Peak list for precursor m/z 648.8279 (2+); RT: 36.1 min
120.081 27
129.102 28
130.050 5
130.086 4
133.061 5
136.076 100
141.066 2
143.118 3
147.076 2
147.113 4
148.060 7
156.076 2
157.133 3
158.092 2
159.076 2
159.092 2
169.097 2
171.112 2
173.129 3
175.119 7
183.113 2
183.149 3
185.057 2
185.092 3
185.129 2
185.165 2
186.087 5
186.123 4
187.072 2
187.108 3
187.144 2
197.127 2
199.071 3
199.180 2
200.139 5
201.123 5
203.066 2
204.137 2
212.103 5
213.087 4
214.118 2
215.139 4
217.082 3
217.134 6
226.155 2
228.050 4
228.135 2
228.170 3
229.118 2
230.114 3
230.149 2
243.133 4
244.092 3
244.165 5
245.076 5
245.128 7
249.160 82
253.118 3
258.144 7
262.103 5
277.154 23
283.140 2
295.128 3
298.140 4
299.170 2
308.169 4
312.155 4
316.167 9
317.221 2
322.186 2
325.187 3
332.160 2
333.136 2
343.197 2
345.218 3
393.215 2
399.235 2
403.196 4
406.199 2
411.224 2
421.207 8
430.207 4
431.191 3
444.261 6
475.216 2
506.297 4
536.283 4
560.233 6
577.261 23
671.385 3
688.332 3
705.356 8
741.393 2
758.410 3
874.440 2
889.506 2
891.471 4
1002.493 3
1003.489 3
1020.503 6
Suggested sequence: YLESVKPFANE, very strong, 99%
Chemical formula: C60H89N13O19 | Monoisotopic mass: 1295.6398 Da | Bonds covered: 6 of 10 | Source protein: Peroxisomal carnitine O-octanoyltransferase (Crot, Q9DC50) | Location: 35-45 | Neutral mass: 1295.641 Da
Annotated peaks: 120.081 imm. F, 130.050 y1-H2O, 136.076 imm. Y, 148.060 y1, 158.092 internal AN-CO, 169.097 internal SV-H2O, 186.087 internal AN, 187.108 internal SV, 199.071 internal ES-H2O, 215.139 internal LE-CO, 217.082 internal ES, 217.134 internal PF-CO, 226.155 internal KP, 228.170 internal VK, 243.133 internal LE, 244.092 y2-H2O, 245.076 y2-NH3, 245.128 internal PF, 249.160 a2, 262.103 y2, 277.154 b2, 316.167 internal PFA, 406.199 b3, 430.207 internal PFAN, 444.261 internal KPFA, 475.216 b4-H2O, 560.233 y5-NH3, 577.261 y5, 688.332 y6-NH3, 705.356 y6, 1002.493 y9-H2O, 1003.489 y9-H2O isotope, 1020.503 y9

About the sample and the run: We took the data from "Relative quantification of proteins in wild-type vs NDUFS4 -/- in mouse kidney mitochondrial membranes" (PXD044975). The sample was prepared from Mus musculus. Kidney mitochondrial membranes (20 µg) digested with trypsin in 0.5% deoxycholate for 48 h; deoxycholate removed by ethyl acetate extraction; nano C18 reverse-phase LC, 84 min gradient; Q Exactive Plus, HCD top-10 DDA, label-free. Sample details: material: kidney mitochondrial membranes; genotype: wild type; health: healthy; time: age 4-5 weeks. Enzyme used for proteolysis: trypsin. Ions fragmented via HCD.